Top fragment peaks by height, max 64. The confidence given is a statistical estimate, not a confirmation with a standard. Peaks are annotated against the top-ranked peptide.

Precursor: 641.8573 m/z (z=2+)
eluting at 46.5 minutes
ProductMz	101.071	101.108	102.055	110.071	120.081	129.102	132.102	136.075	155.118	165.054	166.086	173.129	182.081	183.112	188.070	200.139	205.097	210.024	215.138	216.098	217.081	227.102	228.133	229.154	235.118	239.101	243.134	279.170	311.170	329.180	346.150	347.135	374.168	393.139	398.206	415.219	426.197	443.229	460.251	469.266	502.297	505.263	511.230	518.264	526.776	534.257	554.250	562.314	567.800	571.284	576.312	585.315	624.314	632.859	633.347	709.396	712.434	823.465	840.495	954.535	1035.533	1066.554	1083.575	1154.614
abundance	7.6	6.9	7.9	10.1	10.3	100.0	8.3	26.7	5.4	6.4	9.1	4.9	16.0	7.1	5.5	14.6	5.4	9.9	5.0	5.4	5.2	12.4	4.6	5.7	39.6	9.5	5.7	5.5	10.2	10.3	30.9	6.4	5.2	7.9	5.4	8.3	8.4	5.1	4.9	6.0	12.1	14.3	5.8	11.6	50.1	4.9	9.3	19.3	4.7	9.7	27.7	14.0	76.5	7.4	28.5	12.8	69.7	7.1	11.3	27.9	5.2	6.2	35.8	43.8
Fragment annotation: immonium Q = 101.071, a1 = 101.108, immonium E = 102.055, y1 = 132.102, b2-NH3 = 183.112, b2 = 200.139, b3-H2O = 311.170, b3 = 329.180, b4-NH3 = 426.197, b8^2 = 469.266, y4 = 502.297, b9-NH3^2 = 518.264, b9^2 = 526.776, b5-NH3 = 554.250, b10-NH3^2 = 567.800, b5 = 571.284, b10^2 = 576.312, precursor-H2O^2 = 632.859, precursor-NH3^2 = 633.347, y6 = 712.434, y7-NH3 = 823.465, y7 = 840.495, y8 = 954.535, y9-NH3 = 1066.554, y9 = 1083.575, y10 = 1154.614
Call: KAENQPIRDVL (confident)
Chemical formula: C55H95N17O18
Calculated monoisotopic mass: 1281.7041 Da
Error: -3.2 ppm
Share of listed intensity explained: 46%
Bond coverage: 9 of 10
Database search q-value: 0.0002
Species: Homo sapiens
Observed mass: 1281.700 Da
Stretches of unproven order: P6-I7

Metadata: The analysed material came from Homo sapiens. Protease: chymotrypsin. Instrument: Q Exactive Plus, HCD.